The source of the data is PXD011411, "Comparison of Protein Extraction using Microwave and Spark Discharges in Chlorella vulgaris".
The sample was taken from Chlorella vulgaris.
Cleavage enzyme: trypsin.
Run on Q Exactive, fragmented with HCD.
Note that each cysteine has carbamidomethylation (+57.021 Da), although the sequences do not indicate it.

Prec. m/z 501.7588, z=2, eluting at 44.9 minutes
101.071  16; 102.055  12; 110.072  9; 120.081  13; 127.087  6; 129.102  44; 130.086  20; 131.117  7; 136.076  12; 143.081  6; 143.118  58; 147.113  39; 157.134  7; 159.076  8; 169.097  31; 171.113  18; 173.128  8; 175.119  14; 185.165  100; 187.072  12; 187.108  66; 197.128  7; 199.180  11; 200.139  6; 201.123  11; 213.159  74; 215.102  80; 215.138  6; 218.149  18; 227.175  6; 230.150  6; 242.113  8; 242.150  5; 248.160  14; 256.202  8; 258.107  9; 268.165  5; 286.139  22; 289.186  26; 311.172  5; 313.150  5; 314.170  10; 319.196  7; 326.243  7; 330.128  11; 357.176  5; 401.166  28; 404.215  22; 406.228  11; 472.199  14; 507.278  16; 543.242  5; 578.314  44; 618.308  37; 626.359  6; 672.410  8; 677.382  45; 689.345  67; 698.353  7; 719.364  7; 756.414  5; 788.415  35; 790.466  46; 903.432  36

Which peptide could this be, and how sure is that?
* VDVADVDAAK (confidence 0.99)

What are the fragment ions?
y1 (147.113), y2 (218.149), y3 (289.186), y4 (404.215), y6 (618.308), y7 (689.345), y8 (788.415), b2 (215.102), b3 (314.170), y1-H2O (129.102), y1-NH3 (130.086), y2-H2O (200.139), y2-NH3 (201.123), a2 (187.108), int. DAA (258.107), int. DVA (286.139), int. DVD (330.128), int. VDAA (357.176), int. DVAD (401.166)
Probably mixed in: VLIVATSATK/2 at m/z 501.81, with b2 (213.159), y2 (248.160), y3 (319.196), b3 (326.243), y4 (406.228), y5 (507.278), y6 (578.314), y7 (677.382), y8 (790.466)